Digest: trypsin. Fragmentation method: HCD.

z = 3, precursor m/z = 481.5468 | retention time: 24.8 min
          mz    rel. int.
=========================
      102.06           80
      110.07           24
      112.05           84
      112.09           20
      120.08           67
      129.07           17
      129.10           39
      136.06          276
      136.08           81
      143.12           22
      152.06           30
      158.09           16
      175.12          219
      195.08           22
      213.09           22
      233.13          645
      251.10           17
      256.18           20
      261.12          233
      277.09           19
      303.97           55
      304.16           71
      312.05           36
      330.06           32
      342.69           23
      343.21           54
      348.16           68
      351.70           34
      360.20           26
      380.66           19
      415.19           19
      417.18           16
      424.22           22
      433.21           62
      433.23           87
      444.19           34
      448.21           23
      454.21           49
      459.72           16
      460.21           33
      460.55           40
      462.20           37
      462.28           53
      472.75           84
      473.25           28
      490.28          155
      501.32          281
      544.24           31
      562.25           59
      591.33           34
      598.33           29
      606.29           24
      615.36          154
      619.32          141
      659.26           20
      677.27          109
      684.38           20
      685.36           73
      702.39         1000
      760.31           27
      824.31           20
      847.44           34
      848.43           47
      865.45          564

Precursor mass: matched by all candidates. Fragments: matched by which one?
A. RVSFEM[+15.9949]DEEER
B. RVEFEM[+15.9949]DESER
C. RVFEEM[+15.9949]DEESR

A, that is, RVSFEM[+15.9949]DEEER. Matched b and y ions by option: 10 for A, 4 for B and 3 for C.

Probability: 99%
Fragment ions: 102.06 is imm(E), 112.09 is imm(R-17), 120.08 is imm(F), 158.09 is y1-17, 175.12 is y1, 256.18 is b2, 304.16 is y2, 343.21 is b3, 415.19 is y3-18, 433.21 is y3, 460.21 is p-64(3+), 460.55 is p-64(3+) 13C, 462.28 is a4, 490.28 is b4, 544.24 is y4-18, 562.25 is y4, 591.33 is a5, 619.32 is b5, 659.26 is y5-18, 677.27 is y5, 760.31 is y6-64, 824.31 is y6